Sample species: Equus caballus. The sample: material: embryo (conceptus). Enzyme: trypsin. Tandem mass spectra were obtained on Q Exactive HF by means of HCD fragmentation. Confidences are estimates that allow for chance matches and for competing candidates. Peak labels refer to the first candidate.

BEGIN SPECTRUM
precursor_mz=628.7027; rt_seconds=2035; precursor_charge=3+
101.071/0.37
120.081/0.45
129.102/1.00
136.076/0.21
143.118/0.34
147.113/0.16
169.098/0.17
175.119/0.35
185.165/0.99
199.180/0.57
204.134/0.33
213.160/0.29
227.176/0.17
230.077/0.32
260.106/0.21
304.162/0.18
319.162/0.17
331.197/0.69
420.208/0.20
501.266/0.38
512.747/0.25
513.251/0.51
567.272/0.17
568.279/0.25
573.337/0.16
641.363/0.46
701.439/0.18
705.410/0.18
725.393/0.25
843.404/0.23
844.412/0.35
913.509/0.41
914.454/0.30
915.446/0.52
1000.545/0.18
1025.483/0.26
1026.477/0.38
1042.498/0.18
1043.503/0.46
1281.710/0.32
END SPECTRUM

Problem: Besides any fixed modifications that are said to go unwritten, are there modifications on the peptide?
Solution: None to report.

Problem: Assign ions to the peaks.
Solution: 199.180 = a2 | 641.363 = y12²⁺ | 120.081 = F immonium | 913.509 = y8 | 175.119 = y1 | 1281.710 = y12 | 705.410 = y13²⁺ | 701.439 = y6 | 1000.545 = y9 | 227.176 = b2 | 573.337 = y5

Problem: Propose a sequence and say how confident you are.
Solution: LITFKPALSPDKVDALR - 0.99

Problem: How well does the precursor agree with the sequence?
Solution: Taking 628.7033 as the calculated m/z, the error equals -0.9 ppm.

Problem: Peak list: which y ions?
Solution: y1, y5, y6, y8, y9, y12 and y13.

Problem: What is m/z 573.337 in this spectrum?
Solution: The peak at m/z 573.337 is the ion y5, which here means the last 5 residues (VDALR), charge 1+.

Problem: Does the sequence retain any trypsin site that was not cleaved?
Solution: Missed after K12; count 1.